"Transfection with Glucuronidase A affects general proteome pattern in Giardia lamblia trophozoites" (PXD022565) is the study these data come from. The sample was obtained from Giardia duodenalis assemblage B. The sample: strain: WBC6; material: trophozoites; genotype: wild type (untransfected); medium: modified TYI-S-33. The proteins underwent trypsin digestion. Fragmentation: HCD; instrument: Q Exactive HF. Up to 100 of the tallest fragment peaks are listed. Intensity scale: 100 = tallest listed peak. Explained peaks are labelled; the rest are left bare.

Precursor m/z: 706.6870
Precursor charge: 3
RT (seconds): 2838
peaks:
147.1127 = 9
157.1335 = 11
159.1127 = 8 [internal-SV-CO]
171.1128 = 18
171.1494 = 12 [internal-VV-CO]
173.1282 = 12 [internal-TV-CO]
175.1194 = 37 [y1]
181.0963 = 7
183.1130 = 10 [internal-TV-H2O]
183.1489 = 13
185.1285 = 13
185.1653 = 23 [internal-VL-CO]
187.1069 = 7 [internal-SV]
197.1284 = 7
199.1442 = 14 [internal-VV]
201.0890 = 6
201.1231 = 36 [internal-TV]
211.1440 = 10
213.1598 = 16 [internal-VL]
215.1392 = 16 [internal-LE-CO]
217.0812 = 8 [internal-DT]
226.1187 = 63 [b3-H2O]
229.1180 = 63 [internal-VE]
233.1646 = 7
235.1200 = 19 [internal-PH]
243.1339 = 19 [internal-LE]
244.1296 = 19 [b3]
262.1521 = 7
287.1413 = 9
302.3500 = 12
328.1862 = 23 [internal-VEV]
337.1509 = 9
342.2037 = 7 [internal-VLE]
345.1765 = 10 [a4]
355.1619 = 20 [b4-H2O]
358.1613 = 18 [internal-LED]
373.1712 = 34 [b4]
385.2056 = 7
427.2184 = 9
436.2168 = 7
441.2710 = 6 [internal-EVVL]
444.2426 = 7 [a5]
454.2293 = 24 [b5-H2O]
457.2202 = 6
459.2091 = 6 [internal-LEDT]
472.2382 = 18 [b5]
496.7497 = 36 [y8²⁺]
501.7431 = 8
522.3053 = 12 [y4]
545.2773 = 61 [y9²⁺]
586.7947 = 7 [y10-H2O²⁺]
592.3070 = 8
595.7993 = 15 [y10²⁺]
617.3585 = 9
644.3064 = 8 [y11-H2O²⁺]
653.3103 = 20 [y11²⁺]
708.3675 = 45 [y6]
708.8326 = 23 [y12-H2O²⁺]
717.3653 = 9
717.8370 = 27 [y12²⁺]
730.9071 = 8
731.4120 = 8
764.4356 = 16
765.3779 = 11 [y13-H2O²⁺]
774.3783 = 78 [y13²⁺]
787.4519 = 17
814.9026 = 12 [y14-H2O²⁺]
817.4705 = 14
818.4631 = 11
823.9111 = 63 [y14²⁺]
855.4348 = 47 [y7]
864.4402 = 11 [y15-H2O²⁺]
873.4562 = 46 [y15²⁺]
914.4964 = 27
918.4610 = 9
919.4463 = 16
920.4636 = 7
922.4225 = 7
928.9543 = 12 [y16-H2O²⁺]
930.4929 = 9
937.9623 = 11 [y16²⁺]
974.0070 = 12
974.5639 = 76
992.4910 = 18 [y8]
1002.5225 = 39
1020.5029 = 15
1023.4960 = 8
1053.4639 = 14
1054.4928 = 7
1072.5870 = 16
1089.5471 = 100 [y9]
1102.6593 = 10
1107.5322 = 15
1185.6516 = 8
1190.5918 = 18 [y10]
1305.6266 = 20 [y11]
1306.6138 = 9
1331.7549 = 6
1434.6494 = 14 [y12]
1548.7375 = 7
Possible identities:
#1 GSVEVVLEDTPHFGETVFR, 0.99
Modified residues: none
Formula: C95H144N24O31
Monoisotopic mass: 2117.0429 Da
Mass error: -1.8 ppm
Share of listed intensity explained: 68%
Measured neutral mass: 2117.039 Da
Residues the ladder does not order: G1-V3, G14-E15, T16-F18